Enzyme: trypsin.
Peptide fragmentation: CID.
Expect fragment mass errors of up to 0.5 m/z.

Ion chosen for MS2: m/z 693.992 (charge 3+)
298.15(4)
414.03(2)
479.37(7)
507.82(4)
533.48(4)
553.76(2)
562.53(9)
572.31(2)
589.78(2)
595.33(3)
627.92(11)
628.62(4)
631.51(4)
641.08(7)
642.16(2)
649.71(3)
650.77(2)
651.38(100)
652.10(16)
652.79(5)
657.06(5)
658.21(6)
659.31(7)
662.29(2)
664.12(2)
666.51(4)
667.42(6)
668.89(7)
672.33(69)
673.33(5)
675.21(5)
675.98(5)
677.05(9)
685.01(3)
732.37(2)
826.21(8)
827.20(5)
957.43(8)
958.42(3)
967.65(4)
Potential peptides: none found
Neutral mass: 2078.954 Da